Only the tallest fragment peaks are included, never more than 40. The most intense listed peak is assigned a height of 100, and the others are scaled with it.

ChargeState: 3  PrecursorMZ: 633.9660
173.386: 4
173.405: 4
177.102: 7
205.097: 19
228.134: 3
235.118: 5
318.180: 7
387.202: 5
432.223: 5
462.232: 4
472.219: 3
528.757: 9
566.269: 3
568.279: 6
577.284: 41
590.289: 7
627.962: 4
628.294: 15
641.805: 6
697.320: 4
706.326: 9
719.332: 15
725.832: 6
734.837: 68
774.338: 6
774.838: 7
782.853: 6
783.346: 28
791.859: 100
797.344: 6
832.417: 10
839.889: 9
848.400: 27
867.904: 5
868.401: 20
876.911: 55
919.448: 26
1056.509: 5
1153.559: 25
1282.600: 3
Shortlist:
- FGLNGEEPHSIEQASER - confident, 99%
Calculated mass: 1898.8759 Da | Precursor mass error: +0.2 ppm | Bonds covered: 13 of 16 | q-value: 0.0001 | Source protein: RNA polymerase sigma factor SigB (sigB, A0A0D8FSN5) | Residues: 375-391 | Order taken from the database: A14-R17
Matched peaks: a_2 (177.102), b_2 (205.097), internal-LN (228.134), internal-PH (235.118), b_3 (318.180), b_4 (432.223), y_4 (462.232), b_5-NH3 (472.219), y_9²⁺ (528.757), y_10-H2O²⁺ (568.279), y_10²⁺ (577.284), y_5 (590.289), precursor-H2O³⁺ (627.962), precursor-NH3³⁺ (628.294), y_11²⁺ (641.805), y_12-H2O²⁺ (697.320), y_12²⁺ (706.326), y_6 (719.332), y_13-H2O²⁺ (725.832), y_13²⁺ (734.837), y_14-H2O²⁺ (782.853), y_14-NH3²⁺ (783.346), y_14²⁺ (791.859), y_7 (832.417), y_15-NH3²⁺ (839.889), y_15²⁺ (848.400), y_16-H2O²⁺ (867.904), y_16-NH3²⁺ (868.401), y_16²⁺ (876.911), y_8 (919.448), y_9 (1056.509), y_10 (1153.559), y_11 (1282.600)

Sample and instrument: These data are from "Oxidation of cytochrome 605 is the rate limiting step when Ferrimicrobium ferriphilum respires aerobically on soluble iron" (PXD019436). The sample originates from Ferrimicrobium acidiphilum DSM 19497. Experimental condition: run type: fraction series; strain: DSM 19497; material: cells; fraction: basic reverse phase fraction 05. Proteins were subjected to digestion with trypsin. Fragmentation was carried out by HCD, with Orbitrap Fusion as the instrument.